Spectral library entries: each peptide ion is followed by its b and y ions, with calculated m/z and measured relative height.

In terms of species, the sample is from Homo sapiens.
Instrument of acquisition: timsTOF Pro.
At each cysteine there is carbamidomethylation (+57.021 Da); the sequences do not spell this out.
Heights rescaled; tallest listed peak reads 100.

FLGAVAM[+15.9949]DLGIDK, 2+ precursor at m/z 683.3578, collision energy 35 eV
[261.160,22] [b2]  [318.181,100] [b3]  [375.224,34] [y3]  [389.218,57] [b4]  [432.245,83] [y4]
[488.287,88] [b5]  [545.329,96] [y5]  [559.324,54] [b6]  [660.356,63] [y6]  [706.359,10] [b7]
[807.392,49] [y7]  [878.429,52] [y8]  [934.470,22] [b9]  [977.497,60] [y9]  [1048.534,53] [y10]
[1105.556,60] [y11]  [1218.640,41] [y12]

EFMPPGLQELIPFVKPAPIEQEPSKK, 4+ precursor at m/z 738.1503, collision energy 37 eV
[275.208,14] [y2]  [277.118,100] [b2]  [358.701,40] [y6 2+]  [362.240,28] [y3]  [408.159,27] [b3]
[459.293,43] [y4]  [505.212,11] [b4]  [528.290,50] [y9 2+]  [588.335,26] [y5]  [612.335,26] [y11 2+]
[676.383,54] [y12 2+]  [716.394,29] [y6]  [725.917,26] [y13 2+]  [772.370,18] [b7]  [799.451,24] [y14 2+]
[845.436,35] [y7]  [847.977,71] [y15 2+]  [900.428,27] [b8]  [904.519,26] [y16 2+]  [958.520,26] [y8]
[996.537,33] [b18 2+]  [1025.583,25] [y18 2+]  [1029.471,25] [b9]  [1055.573,24] [y9]  [1126.610,31] [y10]
[1142.555,26] [b10]  [1174.665,5] [y21 2+]  [1223.191,42] [y22 2+]  [1223.663,38] [y11]  [1351.758,12] [y12]
[1450.826,12] [y13]

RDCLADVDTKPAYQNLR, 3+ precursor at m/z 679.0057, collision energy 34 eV
[347.188,42] [y5 2+]  [402.246,62] [y3]  [415.695,66] [b7 2+]  [431.233,100] [y7 2+]  [495.280,60] [y8 2+]
[523.732,66] [b9 2+]  [530.305,25] [y4]  [545.250,58] [b4]  [545.804,27] [y9 2+]  [616.287,66] [b5]
[652.852,65] [y11 2+]  [693.368,40] [y5]  [731.314,50] [b6]  [764.405,48] [y6]  [802.426,37] [y14 2+]
[830.383,32] [b7]  [861.458,65] [y7]  [882.441,72] [y15 2+]  [945.409,19] [b8]  [1046.457,50] [b9]
[1090.600,10] [y9]  [1174.552,47] [b10]

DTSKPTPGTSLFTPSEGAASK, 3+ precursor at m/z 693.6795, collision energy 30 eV
[217.082,21] [b2]  [305.182,28] [y3]  [373.688,24] [y8 2+]  [376.219,21] [y4]  [424.211,38] [y9 2+]
[432.209,21] [b4]  [433.241,24] [y5]  [443.219,24] [b9 2+]  [486.735,67] [b10 2+]  [497.746,65] [y10 2+]
[529.262,28] [b5]  [616.812,54] [b12 2+]  [630.309,13] [b6]  [649.315,46] [y7]  [667.335,37] [b13 2+]
[715.862,39] [b14 2+]  [725.365,41] [y15 2+]  [746.368,100] [y8]  [784.384,16] [b8]  [824.415,24] [y17 2+]
[847.416,39] [y9]  [885.431,28] [b9]  [931.978,24] [y19 2+]  [972.463,28] [b10]  [994.484,47] [y10]
[1085.547,29] [b11]  [1107.568,12] [y11]  [1194.600,6] [y12]  [1232.616,25] [b12]  [1333.663,19] [b13]